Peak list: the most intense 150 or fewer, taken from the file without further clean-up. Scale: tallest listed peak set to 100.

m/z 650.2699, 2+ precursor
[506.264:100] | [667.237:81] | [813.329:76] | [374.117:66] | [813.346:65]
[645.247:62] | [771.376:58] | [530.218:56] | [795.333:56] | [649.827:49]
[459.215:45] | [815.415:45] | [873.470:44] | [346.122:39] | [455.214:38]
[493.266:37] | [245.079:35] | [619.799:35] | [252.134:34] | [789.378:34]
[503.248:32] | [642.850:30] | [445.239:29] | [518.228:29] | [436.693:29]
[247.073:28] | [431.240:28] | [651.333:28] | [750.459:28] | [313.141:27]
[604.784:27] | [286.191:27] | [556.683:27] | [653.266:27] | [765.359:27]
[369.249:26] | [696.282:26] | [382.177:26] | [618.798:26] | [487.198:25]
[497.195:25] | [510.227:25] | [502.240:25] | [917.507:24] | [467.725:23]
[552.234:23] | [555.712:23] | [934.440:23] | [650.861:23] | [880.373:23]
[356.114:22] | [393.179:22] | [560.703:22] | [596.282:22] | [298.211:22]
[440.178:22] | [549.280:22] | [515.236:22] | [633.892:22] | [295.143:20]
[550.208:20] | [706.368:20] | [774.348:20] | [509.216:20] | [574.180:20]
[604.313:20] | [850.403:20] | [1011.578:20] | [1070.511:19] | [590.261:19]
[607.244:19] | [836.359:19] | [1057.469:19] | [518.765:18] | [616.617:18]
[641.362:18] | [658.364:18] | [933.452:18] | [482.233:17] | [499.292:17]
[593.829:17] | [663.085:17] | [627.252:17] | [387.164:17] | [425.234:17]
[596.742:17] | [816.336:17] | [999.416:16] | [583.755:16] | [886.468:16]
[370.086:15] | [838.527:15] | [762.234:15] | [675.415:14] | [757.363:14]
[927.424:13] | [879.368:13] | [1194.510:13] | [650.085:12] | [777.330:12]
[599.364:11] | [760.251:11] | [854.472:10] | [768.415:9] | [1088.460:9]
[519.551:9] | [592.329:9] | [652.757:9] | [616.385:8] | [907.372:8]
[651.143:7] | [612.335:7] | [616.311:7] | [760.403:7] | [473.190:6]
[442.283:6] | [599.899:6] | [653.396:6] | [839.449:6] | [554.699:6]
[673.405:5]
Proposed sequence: DEEIPADLMDK and an aluminium ion in place of three protons (+23.958 Da), position not fixed by the fragments
How sure: good
Alternative assignments: nothing close
Protein match: Elongation factor G (fusA, B8H414)
Location: 197-207
Neutral mass: 1298.525 Da
Marked peaks: 245.08 = b2; 346.12 = a3; 356.11 = b3-H2O; 374.12 = b3; 393.18 = y3; 487.20 = b4; 506.26 = y4; 583.76 = y10-H2O^2; 645.25 = y5; 795.33 = y7-H2O; 813.35 = y7; 879.37 = a8; 907.37 = b8

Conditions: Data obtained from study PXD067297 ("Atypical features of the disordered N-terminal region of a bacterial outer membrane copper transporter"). The sample was taken from Caulobacter vibrioides NA1000. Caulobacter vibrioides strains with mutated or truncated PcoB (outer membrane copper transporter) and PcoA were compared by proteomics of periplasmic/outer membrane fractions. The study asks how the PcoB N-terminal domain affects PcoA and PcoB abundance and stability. Sample conditions: strain: NA1000; medium: PYE. Digestion of the proteins employed trypsin. MS/MS acquired on timsTOF Pro.